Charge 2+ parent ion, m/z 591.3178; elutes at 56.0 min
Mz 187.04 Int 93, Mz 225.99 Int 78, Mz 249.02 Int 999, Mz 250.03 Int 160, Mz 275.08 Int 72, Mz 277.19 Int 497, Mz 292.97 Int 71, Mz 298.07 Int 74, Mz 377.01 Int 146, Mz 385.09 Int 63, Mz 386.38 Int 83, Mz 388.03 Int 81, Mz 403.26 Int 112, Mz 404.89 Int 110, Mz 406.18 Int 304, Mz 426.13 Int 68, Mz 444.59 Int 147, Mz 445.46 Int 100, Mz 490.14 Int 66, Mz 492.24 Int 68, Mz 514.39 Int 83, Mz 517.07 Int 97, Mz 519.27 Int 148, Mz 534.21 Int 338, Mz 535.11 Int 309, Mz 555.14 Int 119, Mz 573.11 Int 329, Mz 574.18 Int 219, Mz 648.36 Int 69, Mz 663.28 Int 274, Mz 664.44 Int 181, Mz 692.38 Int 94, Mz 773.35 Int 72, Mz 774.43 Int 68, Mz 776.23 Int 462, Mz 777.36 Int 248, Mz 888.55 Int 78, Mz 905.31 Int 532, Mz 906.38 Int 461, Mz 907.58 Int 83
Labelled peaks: 249.02 [a2] | 275.08 [y2] | 277.19 [b2] | 385.09 [y3-H2O] | 403.26 [y3] | 406.18 [b3] | 519.27 [b4] | 534.21 [y4] | 648.36 [b5] | 663.28 [y5] | 776.23 [y6] | 777.36 [y6 isotope] | 888.55 [y7-NH3] | 905.31 [y7]
Call: LYELEMQKK [firm]
Calculated monoisotopic mass: 1180.6162 Da | Precursor mass error: +4.1 ppm | Explained intensity: 55% | Backbone bonds with an ion: 6 of 8 | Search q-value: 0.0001 | Protein match: Peptide chain release factor 2 (prfB, P66024) | Protein positions: 295-303 | Organism: Escherichia coli | Neutral mass: 1180.621 Da

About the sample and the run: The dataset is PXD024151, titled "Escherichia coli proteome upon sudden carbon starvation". The analysed material came from Escherichia coli. The sample: material: cells. The digesting enzyme was trypsin. The mass spectrometer used was LTQ Orbitrap Elite, with CID as the fragmentation method. Fragment tolerance: 0.5 m/z.